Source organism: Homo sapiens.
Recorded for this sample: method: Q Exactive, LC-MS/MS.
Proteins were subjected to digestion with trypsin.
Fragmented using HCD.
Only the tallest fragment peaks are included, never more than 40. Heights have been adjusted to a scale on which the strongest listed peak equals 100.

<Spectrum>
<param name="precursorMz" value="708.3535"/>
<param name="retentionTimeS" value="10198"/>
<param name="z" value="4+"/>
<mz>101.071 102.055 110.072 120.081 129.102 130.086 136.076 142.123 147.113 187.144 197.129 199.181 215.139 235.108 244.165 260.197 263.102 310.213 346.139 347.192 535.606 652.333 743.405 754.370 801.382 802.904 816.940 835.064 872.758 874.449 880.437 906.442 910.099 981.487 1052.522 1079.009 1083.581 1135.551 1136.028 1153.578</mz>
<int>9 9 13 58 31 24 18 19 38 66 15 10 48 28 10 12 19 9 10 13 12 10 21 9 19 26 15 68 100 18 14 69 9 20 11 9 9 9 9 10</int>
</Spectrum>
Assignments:
- 101.071: imm(Q)
- 102.055: imm(E)
- 129.102: y1-H2O
- 130.086: y1-NH3
- 147.113: y1
- 187.144: a2
- 197.129: b2-H2O
- 215.139: b2
- 310.213: b3-H2O
- 347.192: y3
- 754.370: internal PEEIER
- 801.382: y20+++
- 835.064: y21+++
- 872.758: y22+++
- 906.442: y23+++
- 1135.551: y19-NH3++
- 1153.578: b10-NH3
Candidate peptides:
* ITITN(deam)DQNRLTPEEIERMVNDAEK	outside chance
* ITITNDQN(deam)RLTPEEIERMVNDAEK	outside chance
* ITITNDQNRLTPEEIERMVN(deam)DAEK	outside chance
* ITITNDQ(deam)NRLTPEEIERMVNDAEK	outside chance
These differ only in where the modification sits.
Organism: Homo sapiens
Precursor neutral mass: 2829.385 Da